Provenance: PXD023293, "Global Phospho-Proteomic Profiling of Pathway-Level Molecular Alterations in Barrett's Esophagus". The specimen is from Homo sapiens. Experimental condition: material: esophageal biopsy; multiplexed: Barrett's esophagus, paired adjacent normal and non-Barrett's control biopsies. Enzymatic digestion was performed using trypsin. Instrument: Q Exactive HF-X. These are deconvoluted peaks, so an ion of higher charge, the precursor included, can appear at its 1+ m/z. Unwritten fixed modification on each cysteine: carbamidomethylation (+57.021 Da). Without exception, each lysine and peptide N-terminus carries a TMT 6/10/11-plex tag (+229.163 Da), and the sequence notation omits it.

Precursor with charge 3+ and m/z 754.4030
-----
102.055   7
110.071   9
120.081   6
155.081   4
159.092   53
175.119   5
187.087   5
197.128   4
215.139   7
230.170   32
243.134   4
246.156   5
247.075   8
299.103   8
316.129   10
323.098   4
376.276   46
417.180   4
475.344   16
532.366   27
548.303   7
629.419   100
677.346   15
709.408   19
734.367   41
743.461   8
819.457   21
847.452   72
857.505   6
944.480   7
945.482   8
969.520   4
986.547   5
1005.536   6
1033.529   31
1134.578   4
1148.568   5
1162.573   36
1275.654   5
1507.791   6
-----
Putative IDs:
1. GFNEGLWEIENNPGVK | 99%
Matched intensity: 86%; From protein: Hepatoma-derived growth factor-related protein 3 (HDGFL3, Q9Y3E1); Residues: 80-95; Residues the ladder does not order: G1-N3
Identified fragments: {"102.055": "Imm-E", "120.081": "Imm-F", "155.081": "int. PG", "159.092": "Imm-W", "215.139": "int. EI-CO", "230.170": "whole tag", "243.134": "int. EI", "316.129": "int. WE", "376.276": "y1", "475.344": "y2", "532.366": "y3", "548.303": "b3", "629.419": "y4", "677.346": "b4", "734.367": "b5", "743.461": "y5", "819.457": "a6", "847.452": "b6", "857.505": "y6", "969.520": "y7-NH3", "986.547": "y7", "1005.536": "a7", "1033.529": "b7", "1134.578": "a8", "1162.573": "b8", "1275.654": "b9"}